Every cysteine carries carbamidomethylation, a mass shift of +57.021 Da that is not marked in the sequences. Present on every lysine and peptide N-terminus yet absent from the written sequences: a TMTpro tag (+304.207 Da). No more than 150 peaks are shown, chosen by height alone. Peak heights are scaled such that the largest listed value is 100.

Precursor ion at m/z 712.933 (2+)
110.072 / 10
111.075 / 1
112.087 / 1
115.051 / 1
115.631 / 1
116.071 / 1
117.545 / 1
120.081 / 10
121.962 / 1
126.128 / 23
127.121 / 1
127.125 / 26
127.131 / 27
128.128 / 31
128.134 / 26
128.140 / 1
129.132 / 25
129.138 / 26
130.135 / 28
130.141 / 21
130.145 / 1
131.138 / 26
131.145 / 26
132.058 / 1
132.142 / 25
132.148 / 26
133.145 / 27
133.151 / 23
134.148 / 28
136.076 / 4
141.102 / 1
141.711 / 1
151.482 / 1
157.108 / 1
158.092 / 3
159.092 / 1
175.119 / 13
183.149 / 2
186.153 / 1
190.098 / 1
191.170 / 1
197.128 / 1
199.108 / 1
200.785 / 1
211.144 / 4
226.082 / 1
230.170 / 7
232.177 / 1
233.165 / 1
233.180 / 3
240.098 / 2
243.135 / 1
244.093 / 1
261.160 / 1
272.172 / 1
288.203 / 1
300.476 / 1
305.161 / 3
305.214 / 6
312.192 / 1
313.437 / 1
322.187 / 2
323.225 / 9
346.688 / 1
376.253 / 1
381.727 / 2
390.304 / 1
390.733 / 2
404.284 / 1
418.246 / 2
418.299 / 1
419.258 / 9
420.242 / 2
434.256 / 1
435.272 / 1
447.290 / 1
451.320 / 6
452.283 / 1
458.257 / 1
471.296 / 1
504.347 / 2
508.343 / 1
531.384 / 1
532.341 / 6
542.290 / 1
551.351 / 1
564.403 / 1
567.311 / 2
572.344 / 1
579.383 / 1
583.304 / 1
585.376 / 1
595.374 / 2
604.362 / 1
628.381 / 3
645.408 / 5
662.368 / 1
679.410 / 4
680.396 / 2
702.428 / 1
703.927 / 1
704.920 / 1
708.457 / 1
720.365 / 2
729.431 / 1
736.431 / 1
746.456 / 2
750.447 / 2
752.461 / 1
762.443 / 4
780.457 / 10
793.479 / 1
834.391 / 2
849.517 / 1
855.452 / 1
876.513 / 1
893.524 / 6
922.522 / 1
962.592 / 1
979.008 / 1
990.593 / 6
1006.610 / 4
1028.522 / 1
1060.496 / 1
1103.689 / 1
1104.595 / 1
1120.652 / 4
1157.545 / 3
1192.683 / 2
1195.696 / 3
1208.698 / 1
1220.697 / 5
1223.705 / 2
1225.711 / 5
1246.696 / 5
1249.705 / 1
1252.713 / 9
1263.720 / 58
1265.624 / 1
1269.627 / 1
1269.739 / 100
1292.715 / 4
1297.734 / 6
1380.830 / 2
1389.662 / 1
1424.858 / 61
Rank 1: NIFTPLLFR
Conf.: confident
Mods: only the fixed ones; Calculated mass: 1423.8512 Da; Explained intensity: 64%; Bonds covered: 7 of 8; Organism: Python bivittatus; Precursor neutral mass: 1423.851 Da; Residues the ladder does not order: P5-L6
Annotation: 112.09 = imm. R-NH3; 120.08 = imm. F; 126.13 = tag reporter; 127.12 = tag reporter; 127.13 = tag reporter; 127.13 = tag reporter; 128.13 = tag reporter; 128.13 = tag reporter; 128.14 = tag reporter; 129.13 = tag reporter; 129.14 = tag reporter; 130.14 = tag reporter; 130.14 = tag reporter; 130.15 = tag reporter; 131.14 = tag reporter; 131.15 = tag reporter; 132.14 = tag reporter; 132.15 = tag reporter; 133.15 = tag reporter; 133.15 = tag reporter; 134.15 = tag reporter; 157.11 = y1-H2O; 158.09 = y1-NH3; 175.12 = y1; 305.16 = y2-NH3; 305.21 = cleaved tag; 312.19 = internal TPL; 322.19 = y2; 418.25 = y3-NH3; 419.26 = b1; 435.27 = y3; 471.30 = internal PLLF; 504.35 = a2; 532.34 = b2; 628.38 = y5-NH3; 645.41 = y5; 679.41 = b3; 703.93 = prec-H2O 2+; 729.43 = y6-NH3; 746.46 = y6; 752.46 = a4; 762.44 = b4-H2O; 780.46 = b4; 893.52 = y7; 962.59 = a6; 990.59 = b6; 1006.61 = y8; 1424.86 = prec

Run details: Sample: Python bivittatus. The sample: material: heart ventricle tissue; mixed: pooled feeding timepoints (TMT multiplex). Peptides were generated by digestion with trypsin. Acquisition instrument: Q Exactive HF-X. Peaks come from MaxQuant's processed lists, in which most multiply charged fragments are given as 1+.